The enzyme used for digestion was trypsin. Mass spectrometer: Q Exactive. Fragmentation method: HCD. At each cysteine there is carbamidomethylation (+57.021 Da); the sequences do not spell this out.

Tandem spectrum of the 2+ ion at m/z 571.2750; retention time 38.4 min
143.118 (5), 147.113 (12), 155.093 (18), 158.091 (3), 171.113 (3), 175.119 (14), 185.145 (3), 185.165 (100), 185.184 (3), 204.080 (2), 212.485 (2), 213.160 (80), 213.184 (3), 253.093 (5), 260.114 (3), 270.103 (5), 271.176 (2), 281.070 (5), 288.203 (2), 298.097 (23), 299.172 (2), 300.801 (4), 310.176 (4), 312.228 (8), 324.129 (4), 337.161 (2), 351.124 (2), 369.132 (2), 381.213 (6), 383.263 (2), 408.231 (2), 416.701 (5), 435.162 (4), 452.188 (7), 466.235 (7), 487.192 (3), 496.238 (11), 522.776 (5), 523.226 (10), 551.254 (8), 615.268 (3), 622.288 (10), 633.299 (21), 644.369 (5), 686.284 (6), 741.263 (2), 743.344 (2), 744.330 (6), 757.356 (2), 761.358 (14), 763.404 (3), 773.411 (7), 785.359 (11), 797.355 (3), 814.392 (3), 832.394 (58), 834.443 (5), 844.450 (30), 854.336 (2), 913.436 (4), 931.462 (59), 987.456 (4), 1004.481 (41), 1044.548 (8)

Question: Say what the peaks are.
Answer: 175.119 y1 +R, 288.203 y2 +L, 644.369 y5 +NEI, 773.411 y6 +E, 844.450 y7 +A, 1004.481 y8 +C, 298.097 b2 +HC, 369.132 b3 +A, 741.263 b6 +ENE, 854.336 b7 +I, 158.091 y1-NH3, 271.176 y2-NH3, 987.456 y8-NH3, 351.124 b3-H2O, 270.103 a2

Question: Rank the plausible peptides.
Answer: HCAENEILR (prob. 99%)

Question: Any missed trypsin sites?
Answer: None were missed.

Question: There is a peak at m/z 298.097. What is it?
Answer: m/z 298.097 = b2; the first 2 residues (HC), charge 1+.

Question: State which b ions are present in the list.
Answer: b2, b3, b6 and b7.